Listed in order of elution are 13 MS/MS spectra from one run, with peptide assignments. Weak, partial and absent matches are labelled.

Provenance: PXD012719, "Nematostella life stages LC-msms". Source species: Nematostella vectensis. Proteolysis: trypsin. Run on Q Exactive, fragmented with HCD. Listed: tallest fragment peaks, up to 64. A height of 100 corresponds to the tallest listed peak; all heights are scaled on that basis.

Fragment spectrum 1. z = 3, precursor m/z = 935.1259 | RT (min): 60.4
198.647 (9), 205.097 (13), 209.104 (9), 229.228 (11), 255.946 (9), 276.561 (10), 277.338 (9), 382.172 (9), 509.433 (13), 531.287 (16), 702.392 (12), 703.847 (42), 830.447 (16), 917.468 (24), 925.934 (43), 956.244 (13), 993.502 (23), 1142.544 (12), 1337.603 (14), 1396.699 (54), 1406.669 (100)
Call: not identified
Observed mass: 2802.356 Da

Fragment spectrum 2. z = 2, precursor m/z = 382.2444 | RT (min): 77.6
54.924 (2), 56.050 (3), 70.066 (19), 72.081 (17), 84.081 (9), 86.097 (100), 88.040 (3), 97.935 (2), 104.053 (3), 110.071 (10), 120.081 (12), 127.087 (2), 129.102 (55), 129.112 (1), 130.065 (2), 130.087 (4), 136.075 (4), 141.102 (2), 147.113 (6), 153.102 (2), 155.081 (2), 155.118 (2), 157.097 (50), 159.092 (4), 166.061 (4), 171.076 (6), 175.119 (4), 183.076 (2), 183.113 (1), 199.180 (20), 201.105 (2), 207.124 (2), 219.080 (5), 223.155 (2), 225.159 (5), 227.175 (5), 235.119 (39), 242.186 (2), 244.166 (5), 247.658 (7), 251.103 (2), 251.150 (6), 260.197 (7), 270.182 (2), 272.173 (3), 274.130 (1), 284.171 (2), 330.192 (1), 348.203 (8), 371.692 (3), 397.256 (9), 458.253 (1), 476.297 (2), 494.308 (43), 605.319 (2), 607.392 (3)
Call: unidentified
Observed mass: 762.474 Da

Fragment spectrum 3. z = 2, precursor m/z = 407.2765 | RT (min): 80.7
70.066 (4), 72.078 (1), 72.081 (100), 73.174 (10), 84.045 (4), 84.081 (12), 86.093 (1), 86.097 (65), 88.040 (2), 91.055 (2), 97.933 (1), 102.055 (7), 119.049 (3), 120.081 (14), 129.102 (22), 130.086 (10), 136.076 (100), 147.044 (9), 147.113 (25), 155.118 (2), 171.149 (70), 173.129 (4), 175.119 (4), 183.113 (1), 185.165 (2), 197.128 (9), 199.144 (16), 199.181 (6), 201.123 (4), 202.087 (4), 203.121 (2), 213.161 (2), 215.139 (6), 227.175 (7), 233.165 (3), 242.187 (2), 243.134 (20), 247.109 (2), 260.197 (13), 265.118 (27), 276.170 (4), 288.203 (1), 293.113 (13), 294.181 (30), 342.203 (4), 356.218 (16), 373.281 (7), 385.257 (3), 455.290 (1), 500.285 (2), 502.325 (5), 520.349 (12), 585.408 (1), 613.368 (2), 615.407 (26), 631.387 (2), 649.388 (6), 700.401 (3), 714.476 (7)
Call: VVLEILK [0.95]
Error: +1.6 ppm | Protein match: Translation initiation factor eIF2B subunit alpha (NEMVEDRAFT_v1g246207, A7SMK4) | Observed mass: 812.538 Da | Stretches of unproven order: none
Matched peaks:
70.066 4 ?
72.078 1 ?
72.081 100 immonium V
73.174 10 ?
84.045 4 immonium E-H2O
84.081 12 immonium K-NH3
86.093 1 ?
86.097 65 immonium L/I
88.040 2 ?
91.055 2 ?
97.933 1 ?
102.055 7 immonium E
119.049 3 ?
120.081 14 ?
129.102 22 y1-H2O
130.086 10 y1-NH3
136.076 100 ?
147.044 9 ?
147.113 25 y1
155.118 2 ?
171.149 70 a2
173.129 4 ?
175.119 4 ?
183.113 1 ?
185.165 2 int(VL-CO)
197.128 9 ?
199.144 16 b2
199.181 6 int(IL-CO)
201.123 4 ?
202.087 4 ?
203.121 2 ?
213.161 2 int(VL)
215.139 6 int(LE-CO)
227.175 7 int(IL)
233.165 3 ?
242.187 2 y2-H2O
243.134 20 int(LE)
247.109 2 ?
260.197 13 y2
265.118 27 ?
276.170 4 ?
288.203 1 ?
293.113 13 ?
294.181 30 ?
342.203 4 int(VLE)
356.218 16 int(LEI)
373.281 7 y3
385.257 3 ?
455.290 1 int(VLEI)
500.285 2 ?
502.325 5 y4
520.349 12 ?
585.408 1 ?
613.368 2 ?
615.407 26 y5
631.387 2 ?
649.388 6 ?
700.401 3 ?
714.476 7 y6

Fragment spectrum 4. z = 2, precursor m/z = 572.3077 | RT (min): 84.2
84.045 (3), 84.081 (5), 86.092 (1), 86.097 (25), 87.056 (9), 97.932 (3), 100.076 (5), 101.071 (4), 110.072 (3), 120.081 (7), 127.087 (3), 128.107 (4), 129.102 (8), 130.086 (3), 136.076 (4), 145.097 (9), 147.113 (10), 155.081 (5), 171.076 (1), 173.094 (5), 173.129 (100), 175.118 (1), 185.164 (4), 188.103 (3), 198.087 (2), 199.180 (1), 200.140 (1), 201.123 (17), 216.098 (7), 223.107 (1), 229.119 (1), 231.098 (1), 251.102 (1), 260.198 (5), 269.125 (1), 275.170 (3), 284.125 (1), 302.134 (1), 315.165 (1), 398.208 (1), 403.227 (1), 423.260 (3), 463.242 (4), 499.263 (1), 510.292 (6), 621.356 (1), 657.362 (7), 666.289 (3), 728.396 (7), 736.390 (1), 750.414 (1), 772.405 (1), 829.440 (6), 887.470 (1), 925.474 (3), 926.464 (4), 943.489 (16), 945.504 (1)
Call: not identified
Observed mass: 1142.601 Da

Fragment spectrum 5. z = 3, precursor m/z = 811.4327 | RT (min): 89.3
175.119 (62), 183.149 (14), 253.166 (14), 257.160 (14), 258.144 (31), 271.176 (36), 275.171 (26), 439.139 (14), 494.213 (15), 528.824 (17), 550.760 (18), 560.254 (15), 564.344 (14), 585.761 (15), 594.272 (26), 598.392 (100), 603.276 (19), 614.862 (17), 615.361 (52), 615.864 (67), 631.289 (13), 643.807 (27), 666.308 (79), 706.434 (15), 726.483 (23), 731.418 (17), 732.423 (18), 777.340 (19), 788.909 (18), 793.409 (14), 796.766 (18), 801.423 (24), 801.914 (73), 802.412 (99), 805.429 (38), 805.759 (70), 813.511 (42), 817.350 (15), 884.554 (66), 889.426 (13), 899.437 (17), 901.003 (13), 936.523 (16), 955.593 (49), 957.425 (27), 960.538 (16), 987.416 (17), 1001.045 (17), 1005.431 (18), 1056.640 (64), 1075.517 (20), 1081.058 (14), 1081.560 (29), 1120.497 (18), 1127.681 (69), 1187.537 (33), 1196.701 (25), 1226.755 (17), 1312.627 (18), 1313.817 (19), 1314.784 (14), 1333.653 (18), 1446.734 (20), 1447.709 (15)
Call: unassigned
Observed mass: 2431.276 Da

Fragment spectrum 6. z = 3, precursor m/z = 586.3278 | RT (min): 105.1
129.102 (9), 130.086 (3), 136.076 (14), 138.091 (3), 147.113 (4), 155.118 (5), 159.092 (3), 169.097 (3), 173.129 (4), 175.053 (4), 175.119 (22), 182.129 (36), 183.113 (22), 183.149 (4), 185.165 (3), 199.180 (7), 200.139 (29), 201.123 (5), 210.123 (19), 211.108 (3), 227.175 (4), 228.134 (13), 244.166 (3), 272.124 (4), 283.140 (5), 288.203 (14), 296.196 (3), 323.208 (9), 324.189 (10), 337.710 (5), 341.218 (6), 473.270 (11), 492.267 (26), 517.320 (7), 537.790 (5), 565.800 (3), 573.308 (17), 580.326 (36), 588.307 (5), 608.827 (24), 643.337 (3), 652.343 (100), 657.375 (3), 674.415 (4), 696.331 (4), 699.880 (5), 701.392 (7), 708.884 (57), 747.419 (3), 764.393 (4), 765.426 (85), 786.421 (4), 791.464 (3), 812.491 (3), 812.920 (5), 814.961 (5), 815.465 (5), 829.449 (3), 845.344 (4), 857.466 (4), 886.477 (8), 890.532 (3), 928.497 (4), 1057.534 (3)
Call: none found
Observed mass: 1755.962 Da

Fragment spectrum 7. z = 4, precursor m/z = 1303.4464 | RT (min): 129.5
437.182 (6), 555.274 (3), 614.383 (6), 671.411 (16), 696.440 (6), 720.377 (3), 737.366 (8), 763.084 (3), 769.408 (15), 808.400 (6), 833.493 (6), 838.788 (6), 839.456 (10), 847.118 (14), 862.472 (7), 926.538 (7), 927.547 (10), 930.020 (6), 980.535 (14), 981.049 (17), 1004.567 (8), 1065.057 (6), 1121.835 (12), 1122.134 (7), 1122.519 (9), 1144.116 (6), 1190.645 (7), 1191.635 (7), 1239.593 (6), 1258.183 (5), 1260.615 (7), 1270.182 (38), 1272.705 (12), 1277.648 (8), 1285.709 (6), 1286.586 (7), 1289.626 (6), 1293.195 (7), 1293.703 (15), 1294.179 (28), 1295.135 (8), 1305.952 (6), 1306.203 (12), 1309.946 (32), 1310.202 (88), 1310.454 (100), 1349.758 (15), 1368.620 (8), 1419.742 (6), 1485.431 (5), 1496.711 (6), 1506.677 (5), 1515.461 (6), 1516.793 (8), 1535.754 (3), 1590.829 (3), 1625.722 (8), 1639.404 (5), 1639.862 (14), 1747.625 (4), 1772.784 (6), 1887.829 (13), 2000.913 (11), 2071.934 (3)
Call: no confident match
Observed mass: 5209.756 Da

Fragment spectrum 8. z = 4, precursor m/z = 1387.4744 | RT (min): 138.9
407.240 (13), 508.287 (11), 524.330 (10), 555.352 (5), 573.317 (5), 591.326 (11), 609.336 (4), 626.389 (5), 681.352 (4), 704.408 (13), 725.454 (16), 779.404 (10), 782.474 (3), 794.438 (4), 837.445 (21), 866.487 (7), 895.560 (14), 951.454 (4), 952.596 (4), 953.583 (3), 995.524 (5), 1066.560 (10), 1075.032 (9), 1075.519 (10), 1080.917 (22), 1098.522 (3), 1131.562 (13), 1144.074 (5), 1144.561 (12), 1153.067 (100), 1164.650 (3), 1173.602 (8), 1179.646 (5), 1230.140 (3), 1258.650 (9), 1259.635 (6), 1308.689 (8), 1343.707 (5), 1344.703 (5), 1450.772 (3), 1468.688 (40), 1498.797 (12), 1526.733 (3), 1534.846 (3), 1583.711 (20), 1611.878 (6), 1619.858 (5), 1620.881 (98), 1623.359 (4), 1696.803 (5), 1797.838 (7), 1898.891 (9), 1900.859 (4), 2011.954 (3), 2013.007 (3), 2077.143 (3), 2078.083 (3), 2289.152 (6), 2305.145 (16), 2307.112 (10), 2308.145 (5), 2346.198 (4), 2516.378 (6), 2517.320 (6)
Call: unknown
Observed mass: 5545.868 Da

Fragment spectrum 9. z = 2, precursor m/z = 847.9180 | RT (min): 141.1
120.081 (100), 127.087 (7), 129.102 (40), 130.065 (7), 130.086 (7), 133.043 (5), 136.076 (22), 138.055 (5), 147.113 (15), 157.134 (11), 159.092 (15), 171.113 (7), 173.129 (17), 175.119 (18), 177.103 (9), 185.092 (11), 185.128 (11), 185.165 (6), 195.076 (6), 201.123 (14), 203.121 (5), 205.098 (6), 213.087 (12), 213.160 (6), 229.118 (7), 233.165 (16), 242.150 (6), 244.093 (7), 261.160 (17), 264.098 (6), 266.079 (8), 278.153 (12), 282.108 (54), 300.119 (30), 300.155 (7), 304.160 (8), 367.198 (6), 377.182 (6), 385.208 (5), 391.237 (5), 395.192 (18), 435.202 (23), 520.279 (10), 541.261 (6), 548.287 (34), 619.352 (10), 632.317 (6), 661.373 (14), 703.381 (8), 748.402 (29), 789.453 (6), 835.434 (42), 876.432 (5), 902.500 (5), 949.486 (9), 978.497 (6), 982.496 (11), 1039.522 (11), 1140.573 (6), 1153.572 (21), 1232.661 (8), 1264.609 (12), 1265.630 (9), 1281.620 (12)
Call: none found
Observed mass: 1693.821 Da

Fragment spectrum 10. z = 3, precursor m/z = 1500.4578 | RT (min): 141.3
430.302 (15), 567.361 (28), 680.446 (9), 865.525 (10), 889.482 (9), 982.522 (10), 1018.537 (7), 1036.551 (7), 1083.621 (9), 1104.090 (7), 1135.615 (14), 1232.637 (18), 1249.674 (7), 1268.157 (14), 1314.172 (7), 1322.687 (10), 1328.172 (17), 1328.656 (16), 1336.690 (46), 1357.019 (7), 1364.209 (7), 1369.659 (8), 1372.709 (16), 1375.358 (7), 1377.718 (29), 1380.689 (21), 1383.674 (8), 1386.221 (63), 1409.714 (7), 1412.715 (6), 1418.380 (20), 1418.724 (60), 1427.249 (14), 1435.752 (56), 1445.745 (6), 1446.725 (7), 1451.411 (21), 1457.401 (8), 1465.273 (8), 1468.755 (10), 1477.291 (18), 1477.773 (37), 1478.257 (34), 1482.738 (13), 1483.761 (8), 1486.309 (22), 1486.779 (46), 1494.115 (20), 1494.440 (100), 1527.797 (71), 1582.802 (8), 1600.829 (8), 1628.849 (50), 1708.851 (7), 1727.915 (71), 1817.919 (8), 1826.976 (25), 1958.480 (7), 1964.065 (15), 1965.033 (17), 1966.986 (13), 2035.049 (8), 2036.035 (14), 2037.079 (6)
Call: none found
Observed mass: 4498.352 Da

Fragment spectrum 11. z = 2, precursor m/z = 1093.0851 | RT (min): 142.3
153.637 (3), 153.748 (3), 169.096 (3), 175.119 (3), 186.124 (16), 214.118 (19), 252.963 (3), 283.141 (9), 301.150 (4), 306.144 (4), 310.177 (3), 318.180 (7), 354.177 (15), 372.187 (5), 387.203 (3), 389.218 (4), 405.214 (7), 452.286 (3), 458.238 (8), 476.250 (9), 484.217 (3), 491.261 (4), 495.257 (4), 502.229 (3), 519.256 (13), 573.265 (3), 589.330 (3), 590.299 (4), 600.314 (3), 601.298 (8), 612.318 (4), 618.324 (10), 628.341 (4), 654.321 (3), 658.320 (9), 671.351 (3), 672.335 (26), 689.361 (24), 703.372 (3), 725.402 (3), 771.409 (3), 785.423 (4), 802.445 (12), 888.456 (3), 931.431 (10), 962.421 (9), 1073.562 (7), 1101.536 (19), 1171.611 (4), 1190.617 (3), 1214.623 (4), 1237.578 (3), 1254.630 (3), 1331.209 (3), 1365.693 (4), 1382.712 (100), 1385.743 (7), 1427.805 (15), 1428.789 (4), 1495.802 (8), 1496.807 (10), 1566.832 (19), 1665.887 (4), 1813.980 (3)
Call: not identified
Observed mass: 2184.156 Da

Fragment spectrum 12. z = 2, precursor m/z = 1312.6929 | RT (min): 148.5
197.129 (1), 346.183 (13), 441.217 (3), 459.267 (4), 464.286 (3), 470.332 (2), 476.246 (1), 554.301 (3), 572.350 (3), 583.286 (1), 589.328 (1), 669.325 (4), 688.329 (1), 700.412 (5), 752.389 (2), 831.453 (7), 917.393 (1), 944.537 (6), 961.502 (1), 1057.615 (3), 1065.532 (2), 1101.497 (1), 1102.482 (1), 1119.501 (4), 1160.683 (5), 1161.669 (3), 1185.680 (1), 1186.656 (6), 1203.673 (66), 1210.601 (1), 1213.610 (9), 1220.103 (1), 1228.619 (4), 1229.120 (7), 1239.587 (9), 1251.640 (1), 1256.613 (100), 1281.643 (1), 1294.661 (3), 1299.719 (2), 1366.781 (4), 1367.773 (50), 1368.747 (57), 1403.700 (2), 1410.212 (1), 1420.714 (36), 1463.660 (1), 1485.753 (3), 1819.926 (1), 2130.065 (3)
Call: no reliable match
Observed mass: 2623.371 Da

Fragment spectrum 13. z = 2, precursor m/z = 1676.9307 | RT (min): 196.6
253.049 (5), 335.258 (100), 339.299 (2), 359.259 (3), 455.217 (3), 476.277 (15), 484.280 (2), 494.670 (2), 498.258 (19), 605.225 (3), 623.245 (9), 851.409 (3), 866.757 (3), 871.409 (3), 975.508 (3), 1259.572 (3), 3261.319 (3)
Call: no confident match
Observed mass: 3351.847 Da